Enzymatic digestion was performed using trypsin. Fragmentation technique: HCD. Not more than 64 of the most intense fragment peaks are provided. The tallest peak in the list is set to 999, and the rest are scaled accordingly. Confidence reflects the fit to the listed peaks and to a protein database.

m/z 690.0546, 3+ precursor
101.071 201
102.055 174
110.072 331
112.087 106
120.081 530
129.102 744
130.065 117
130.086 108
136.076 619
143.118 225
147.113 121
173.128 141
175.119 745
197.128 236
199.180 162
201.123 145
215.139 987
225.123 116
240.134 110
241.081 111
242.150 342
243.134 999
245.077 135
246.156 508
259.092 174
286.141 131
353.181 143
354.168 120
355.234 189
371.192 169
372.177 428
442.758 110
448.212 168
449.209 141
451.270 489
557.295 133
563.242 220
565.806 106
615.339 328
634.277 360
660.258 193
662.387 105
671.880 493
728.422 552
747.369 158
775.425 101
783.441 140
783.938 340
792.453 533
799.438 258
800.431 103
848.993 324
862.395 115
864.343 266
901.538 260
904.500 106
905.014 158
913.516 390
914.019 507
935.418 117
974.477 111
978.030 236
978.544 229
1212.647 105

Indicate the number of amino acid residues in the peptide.
17 residues.

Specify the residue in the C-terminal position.
R, that is, arginine.

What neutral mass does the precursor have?
2067.142 Da. Working: subtract the proton mass 1.00728 from the m/z, then multiply by 3.

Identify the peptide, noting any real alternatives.
IEELQLIVNDKSQNLRR [secure, 99%]

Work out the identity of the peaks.
175.119	y1
901.538	y7
451.270	y7^2
565.806	y9^2
615.339	y10^2
671.880	y11^2
728.422	y12^2
792.453	y13^2
848.993	y14^2
913.516	y15^2
978.030	y16^2
243.134	b2
372.177	b3
442.758	y7-NH3^2
557.295	y9-NH3^2
1212.647	y10-NH3
783.441	y13-H2O^2
783.938	y13-NH3^2
225.123	b2-H2O
354.168	b3-H2O
215.139	a2
241.081	internal EE-H2O
242.150	internal LQ
259.092	internal EE
353.181	internal ELQ-H2O
355.234	internal LQL
371.192	internal ELQ
101.071	Imm-Q
102.055	Imm-E
112.087	Imm-R-NH3
914.019	y15^2 iso1

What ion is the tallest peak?
m/z 243.134 is due to b2, that is, the first 2 residues (IE), charge 1+.